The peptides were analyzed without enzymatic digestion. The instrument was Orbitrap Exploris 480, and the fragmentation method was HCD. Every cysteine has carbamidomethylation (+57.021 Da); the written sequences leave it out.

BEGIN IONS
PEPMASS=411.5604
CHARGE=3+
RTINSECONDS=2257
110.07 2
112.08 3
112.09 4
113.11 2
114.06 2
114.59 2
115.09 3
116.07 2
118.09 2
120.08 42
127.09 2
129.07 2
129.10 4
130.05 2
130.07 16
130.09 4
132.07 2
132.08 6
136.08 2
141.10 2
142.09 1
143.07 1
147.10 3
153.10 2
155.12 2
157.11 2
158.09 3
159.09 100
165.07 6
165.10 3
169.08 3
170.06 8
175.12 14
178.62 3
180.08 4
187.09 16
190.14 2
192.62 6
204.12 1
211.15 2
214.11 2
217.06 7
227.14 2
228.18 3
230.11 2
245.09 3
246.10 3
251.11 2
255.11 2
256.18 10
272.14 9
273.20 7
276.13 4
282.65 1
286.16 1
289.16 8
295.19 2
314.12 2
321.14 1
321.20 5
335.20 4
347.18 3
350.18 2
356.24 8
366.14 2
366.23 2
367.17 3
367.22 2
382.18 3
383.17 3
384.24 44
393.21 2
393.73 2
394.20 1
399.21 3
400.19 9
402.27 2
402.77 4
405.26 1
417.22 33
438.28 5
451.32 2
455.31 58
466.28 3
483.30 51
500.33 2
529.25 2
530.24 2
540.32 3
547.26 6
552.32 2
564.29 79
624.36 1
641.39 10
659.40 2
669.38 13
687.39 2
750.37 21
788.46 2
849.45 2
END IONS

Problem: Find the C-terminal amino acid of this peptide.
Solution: R, arginine.

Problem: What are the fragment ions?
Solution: 112.09 imm. R-NH3 | 120.08 b2-NH3(2+) | 157.11 y1-H2O | 158.09 y1-NH3 | 159.09 imm. W | 175.12 y1 | 192.62 b3(2+) | 228.18 a2 | 256.18 b2 | 272.14 y2-NH3 | 276.13 internal-FQ | 282.65 y4(2+) | 286.16 internal-VW | 289.16 y2 | 335.20 b5(2+) | 356.24 a3 | 366.23 b3-H2O | 367.17 y5-NH3(2+) | 384.24 b3 | 400.19 y3-NH3 | 417.22 y3 | 455.31 a4 | 466.28 b4-NH3 | 483.30 b4 | 547.26 y4-NH3 | 564.29 y4 | 641.39 a5 | 669.38 b5 | 750.37 y5 | 849.45 y6

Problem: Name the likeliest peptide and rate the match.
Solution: RVQVWFQNR [almost certain]

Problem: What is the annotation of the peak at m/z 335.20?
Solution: Assignment for m/z 335.20: b5(2+), i.e. the first 5 residues (RVQVW), charge 2+.

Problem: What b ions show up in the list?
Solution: b2, b3, b4 and b5.

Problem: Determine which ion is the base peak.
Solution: m/z 159.09: imm. W, the immonium ion of tryptophan.

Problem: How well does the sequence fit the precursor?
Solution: From the calculated m/z, 411.5598, an error of +1.6 ppm follows.